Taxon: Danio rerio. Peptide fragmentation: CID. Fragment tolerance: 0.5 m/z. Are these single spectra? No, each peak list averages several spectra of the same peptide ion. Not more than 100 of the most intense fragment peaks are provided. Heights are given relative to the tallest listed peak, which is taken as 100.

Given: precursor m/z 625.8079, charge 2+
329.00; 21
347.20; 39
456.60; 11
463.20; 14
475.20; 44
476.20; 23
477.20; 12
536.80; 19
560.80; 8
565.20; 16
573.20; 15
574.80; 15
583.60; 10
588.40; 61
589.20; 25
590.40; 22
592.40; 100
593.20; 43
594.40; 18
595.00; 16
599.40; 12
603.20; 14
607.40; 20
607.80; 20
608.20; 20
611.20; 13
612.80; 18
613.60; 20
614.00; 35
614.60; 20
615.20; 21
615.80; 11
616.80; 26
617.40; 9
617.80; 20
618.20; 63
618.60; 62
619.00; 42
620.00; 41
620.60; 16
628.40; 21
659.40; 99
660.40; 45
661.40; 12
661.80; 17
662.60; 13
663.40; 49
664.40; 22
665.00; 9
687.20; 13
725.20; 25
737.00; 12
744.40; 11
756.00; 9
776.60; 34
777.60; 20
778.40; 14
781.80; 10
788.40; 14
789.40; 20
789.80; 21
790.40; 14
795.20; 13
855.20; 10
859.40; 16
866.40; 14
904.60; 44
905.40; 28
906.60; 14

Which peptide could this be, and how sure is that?
LFMAEALQGPSS (confidence 99%)

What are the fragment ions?
347.20 [y4]; 475.20 [y5]; 588.40 [y6]; 592.40 [b5]; 616.80 [prec-H2O(2+)]; 659.40 [y7]; 660.40 [y7+i]; 663.40 [b6]; 664.40 [b6+i]; 776.60 [b7]; 777.60 [b7+i]; 788.40 [y8]; 859.40 [y9]; 904.60 [b8]; 905.40 [b8+i]